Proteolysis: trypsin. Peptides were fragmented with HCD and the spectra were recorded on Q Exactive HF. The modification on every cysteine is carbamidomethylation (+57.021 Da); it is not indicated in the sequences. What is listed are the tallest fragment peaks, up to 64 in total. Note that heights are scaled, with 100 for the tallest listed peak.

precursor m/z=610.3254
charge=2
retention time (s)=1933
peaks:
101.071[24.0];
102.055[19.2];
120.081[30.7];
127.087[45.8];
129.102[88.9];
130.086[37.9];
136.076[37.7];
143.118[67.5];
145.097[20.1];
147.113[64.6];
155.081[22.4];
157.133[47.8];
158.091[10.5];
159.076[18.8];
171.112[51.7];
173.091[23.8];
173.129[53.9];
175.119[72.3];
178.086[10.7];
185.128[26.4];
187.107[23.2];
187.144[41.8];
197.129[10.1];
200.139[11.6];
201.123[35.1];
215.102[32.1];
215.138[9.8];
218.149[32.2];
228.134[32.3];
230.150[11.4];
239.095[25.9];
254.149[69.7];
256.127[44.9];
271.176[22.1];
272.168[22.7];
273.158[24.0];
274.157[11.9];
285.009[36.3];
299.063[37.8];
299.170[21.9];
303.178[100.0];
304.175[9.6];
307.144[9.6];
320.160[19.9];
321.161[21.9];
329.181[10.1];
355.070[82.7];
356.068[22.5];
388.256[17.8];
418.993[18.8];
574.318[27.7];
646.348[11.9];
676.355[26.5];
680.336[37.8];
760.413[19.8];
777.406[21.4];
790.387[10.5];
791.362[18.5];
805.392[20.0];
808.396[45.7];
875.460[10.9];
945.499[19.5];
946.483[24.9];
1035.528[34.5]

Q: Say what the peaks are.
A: 175.119 y1 | 303.178 y2 | 680.336 y5 | 808.396 y6 | 1035.528 y9 | 185.128 b2 | 299.170 b4 | 158.091 y1-17 | 790.387 y6-18 | 791.362 y6-17 | 157.133 a2 | 271.176 a4 | 228.134 internal-GGI | 101.071 Q immonium | 136.076 Y immonium

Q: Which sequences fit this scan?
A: LAGGIQYVDQR
Confidence: 99%

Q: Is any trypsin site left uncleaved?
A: Zero.